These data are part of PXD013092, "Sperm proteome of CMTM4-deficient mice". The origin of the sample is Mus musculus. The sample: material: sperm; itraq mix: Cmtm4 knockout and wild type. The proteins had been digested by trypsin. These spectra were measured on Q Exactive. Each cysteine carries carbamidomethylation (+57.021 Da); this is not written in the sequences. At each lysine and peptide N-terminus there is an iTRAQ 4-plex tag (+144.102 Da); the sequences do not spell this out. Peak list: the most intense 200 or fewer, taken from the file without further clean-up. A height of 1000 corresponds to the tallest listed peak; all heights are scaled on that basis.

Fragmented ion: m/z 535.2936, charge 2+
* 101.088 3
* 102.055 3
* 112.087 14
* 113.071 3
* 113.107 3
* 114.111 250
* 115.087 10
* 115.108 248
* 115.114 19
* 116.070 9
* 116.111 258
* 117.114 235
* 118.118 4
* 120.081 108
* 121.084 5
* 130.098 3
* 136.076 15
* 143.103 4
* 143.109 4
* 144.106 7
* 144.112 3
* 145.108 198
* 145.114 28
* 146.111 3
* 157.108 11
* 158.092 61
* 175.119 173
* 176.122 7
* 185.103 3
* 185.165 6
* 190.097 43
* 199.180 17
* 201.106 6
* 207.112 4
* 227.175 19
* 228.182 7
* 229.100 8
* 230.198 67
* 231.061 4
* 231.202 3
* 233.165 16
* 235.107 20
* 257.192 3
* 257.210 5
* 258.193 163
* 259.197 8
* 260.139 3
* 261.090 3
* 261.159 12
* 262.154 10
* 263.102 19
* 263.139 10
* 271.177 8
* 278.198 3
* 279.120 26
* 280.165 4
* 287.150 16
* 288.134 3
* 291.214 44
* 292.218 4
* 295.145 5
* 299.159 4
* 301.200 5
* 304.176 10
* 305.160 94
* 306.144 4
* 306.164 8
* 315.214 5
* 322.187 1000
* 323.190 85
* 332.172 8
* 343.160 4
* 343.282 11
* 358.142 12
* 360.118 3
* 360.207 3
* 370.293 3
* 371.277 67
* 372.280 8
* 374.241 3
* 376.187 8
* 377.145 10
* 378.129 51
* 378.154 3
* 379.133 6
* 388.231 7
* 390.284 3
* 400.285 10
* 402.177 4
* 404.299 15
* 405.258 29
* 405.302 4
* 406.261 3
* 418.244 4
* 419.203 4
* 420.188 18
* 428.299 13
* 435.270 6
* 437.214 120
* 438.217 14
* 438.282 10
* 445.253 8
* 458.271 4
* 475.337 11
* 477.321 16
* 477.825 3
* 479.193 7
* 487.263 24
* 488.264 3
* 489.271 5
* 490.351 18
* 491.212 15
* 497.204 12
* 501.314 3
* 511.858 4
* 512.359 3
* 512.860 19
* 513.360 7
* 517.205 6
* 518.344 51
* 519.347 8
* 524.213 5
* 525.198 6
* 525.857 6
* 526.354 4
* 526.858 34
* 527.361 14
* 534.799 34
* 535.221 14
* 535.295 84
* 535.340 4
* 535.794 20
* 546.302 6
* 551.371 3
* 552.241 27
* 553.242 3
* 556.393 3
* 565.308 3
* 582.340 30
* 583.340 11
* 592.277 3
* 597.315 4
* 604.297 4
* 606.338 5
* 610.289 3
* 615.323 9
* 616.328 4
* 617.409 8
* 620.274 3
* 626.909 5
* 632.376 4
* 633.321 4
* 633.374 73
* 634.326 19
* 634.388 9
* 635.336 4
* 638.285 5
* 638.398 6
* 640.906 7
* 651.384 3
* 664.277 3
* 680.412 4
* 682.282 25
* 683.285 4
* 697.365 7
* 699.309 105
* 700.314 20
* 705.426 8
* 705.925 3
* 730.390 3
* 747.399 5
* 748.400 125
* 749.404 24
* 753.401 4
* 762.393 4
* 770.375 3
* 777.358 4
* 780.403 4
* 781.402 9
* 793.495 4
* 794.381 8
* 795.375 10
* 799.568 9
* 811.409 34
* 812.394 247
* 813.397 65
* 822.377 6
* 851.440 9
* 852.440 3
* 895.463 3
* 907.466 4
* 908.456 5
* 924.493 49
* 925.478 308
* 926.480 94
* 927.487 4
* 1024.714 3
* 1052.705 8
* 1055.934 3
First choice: IIFDDFR
Confidence in the match: 99%
Other possibilities: none in contention
Chemical formula: C48[13C]3H76N11[15N]O13 | Calculated monoisotopic mass: 1068.5726 Da | Cleavages seen: 6 of 6 | Protein match: Dolichyl-diphosphooligosaccharide--protein glycosyltransferase subunit STT3A (Stt3a, P46978) | Order not shown by the fragments: none
Annotation: y_2+ = 322.187 | reporter ion = 116.111 | reporter ion = 114.111 | reporter ion = 115.108 | y_6+ = 812.394 | reporter ion = 117.114 | cleaved tag = 145.108 | y_1+ = 175.119 | b_1+ = 258.193 | b_5+ = 748.400 | y_3+ = 437.214 | imm F = 120.081 | y_5+ = 699.309 | y_2-NH3+ = 305.160 | y_2+ M+1 = 323.190 | p++ = 535.295 | b_4+ = 633.374 | b_2+ = 371.277 | a_1+ = 230.198 | y_6+ M+1 = 813.397 | y_1-NH3+ = 158.092 | int. FDD = 378.129 | b_3+ = 518.344 | y_4+ = 552.241 | y_5-NH3+ = 682.282 | b_5+ M+1 = 749.404 | p++ M+1 = 535.794 | int. FD-CO = 235.107 | y_5+ M+1 = 700.314 | reporter ion = 115.114 | int. FD = 263.102 | y_3-NH3+ = 420.188 | a_3+ = 490.351 | int. IF-CO = 233.165 | int. IFDD = 491.212 | y_3+ M+1 = 438.217 | imm R-NH3 = 112.087 | int. IF = 261.159 | a_2+ = 343.282 | y_1-H2O+ = 157.108 | y_2-H2O+ = 304.176 | y_6-H2O+ = 794.381 | int. IFD = 376.187 | y_2-NH3+ M+1 = 306.164 | b_1+ M+1 = 259.197 | b_2+ M+1 = 372.280 | b_3+ M+1 = 519.347 | y_1+ M+1 = 176.122 | int. FDD M+1 = 379.133 | int. FDDF = 525.198 | imm F M+1 = 121.084 | y_5-NH3+ M+1 = 683.285 | reporter ion M+1 = 118.118 | int. DD = 231.061 | y_3-H2O+ = 419.203 | b_6+ = 895.463 | cleaved tag M+1 = 146.111 | b_5-H2O+ = 730.390 | a_1+ M+1 = 231.202 | y_4+ M+1 = 553.242